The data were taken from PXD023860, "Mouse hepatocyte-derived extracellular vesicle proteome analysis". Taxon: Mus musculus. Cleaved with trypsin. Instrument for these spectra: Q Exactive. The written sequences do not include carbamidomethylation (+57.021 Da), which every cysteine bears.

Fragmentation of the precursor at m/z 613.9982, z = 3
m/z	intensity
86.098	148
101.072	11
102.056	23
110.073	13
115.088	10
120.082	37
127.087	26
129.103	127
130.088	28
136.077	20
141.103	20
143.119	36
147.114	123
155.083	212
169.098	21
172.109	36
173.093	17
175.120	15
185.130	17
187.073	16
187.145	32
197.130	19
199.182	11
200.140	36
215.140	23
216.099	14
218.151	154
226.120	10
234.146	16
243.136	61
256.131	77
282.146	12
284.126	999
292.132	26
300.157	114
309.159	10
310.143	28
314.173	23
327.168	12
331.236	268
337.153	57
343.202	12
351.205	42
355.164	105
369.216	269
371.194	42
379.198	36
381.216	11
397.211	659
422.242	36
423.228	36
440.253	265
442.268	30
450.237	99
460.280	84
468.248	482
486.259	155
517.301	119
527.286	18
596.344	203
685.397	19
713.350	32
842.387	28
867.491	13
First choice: SQKEVLVTIESSGTFSK
ID confidence: fairly confident
Modified residues: none | Formula: C80H134N20O29 | Calculated mass: 1838.9626 Da | Matched intensity: 11% | Cleavages seen: 7 of 16 | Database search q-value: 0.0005 | Protein match: Pregnancy zone protein (Pzp, Q61838) | Taxon: Mus musculus | Order not shown by the fragments: S1-Q2, K3-L6, V7-I9, S11-T14
Assignments:
86.098 immonium L/I
129.103 y1-H2O
147.114 y1
120.082 immonium F
713.350 y7
130.088 y1-NH3
842.387 y8
102.056 immonium E
685.397 b6
234.146 y2
216.099 b2
867.491 b8-H2O
327.168 b3-NH3
343.202 b6++
101.072 immonium Q
381.216 y3